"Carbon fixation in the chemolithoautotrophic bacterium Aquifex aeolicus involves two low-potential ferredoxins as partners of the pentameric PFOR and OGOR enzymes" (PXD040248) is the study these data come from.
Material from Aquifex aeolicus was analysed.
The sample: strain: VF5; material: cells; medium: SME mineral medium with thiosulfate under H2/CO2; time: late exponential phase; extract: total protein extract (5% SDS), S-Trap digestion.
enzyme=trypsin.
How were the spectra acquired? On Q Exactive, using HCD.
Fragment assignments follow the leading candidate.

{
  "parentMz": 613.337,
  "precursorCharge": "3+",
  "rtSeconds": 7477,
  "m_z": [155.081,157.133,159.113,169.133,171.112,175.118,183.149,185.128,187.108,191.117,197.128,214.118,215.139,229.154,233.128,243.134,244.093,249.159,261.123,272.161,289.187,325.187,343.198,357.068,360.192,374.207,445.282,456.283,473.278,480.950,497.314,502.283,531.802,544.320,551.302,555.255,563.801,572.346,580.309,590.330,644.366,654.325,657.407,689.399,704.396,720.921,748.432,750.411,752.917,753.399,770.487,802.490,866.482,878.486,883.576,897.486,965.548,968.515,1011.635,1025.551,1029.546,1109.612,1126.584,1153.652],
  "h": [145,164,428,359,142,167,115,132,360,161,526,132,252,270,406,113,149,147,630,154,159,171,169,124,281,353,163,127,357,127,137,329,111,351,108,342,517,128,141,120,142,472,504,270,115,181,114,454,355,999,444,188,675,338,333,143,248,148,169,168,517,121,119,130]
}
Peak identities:
* 159.113 = a2
* 187.108 = b2
* 272.161 = y3-NH3
* 289.187 = y3
* 502.283 = y15^3
* 551.302 = y16^3
* 704.396 = y14^2
* 720.921 = y15-CH4SO^2
* 752.917 = y15^2
* 1109.612 = y11
Peptide candidates:
1. SVFPGIQGGPLM(ox)HVIAAK - 0.90
Chemical formula: C84H136N22O22S | Share of listed intensity explained: 14% | From protein: Serine hydroxymethyltransferase (glyA, O66776) | Protein positions: 249-266 | Species: Aquifex aeolicus | Precursor neutral mass: 1836.989 Da